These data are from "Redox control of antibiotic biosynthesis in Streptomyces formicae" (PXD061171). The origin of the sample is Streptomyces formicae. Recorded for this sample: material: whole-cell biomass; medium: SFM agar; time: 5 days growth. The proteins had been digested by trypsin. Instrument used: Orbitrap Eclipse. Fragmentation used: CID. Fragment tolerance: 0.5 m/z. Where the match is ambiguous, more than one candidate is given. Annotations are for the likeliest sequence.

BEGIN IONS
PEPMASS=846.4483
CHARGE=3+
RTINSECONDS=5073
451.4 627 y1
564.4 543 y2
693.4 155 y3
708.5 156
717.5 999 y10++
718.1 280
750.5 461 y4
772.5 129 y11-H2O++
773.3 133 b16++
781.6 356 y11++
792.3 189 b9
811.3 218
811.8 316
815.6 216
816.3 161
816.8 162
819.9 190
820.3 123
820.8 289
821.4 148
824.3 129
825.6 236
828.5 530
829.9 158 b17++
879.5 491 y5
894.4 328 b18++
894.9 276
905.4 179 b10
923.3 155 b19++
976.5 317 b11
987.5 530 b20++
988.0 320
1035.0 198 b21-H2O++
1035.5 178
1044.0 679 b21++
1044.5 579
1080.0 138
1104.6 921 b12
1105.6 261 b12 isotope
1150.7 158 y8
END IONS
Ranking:
- GGGPSHDAILAQPWGTLEGEIK[TMTpro] [0.99]
Modified residues: a TMTpro tag on K22; Formula: C107[13C]7H178N28[15N]2O35; Precursor error: -0.6 ppm; From protein: Phosphoenolpyruvate carboxylase (ppc, A0A291Q9V6); Precursor neutral mass: 2536.323 Da